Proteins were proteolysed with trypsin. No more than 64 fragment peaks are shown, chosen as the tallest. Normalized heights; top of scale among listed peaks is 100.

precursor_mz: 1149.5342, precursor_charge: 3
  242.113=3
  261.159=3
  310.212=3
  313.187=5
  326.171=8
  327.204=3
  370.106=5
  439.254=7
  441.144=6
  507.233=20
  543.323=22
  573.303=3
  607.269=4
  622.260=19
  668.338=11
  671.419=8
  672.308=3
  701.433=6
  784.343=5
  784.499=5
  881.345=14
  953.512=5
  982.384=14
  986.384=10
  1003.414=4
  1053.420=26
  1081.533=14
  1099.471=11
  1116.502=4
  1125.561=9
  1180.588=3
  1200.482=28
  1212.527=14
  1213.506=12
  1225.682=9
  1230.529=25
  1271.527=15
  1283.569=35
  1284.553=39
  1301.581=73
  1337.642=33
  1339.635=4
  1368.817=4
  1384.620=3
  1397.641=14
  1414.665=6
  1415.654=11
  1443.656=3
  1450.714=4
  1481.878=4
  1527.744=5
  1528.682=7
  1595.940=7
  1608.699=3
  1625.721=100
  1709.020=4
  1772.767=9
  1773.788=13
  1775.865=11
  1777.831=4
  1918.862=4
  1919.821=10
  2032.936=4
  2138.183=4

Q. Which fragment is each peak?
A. 507.233 [y4], 622.260 [y5], 881.345 [y8], 982.384 [y9], 1053.420 [y10], 1200.482 [y11], 1271.527 [y12], 1384.620 [y13], 1528.682 [y15], 1625.721 [y16], 1772.767 [y17], 1919.821 [y18], 2032.936 [y19], 672.308 [b6], 1003.414 [b9], 1116.502 [b10], 1230.529 [b11], 1301.581 [b12], 1414.665 [b13], 1527.744 [b14], 1608.699 [y16-NH3], 986.384 [b9-NH3], 1099.471 [b10-NH3], 1212.527 [b11-H2O], 1213.506 [b11-NH3], 607.269 [b11-NH3^2+], 1283.569 [b12-H2O], 1284.553 [b12-NH3], 1397.641 [b13-NH3], 242.113 [int. PSG], 261.159 [int. IF], 573.303 [int. PSGLAF]

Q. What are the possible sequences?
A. QTFTGHESDINAIIFFPSGLAFATGSDDATC(cam)R (confidence 0.99)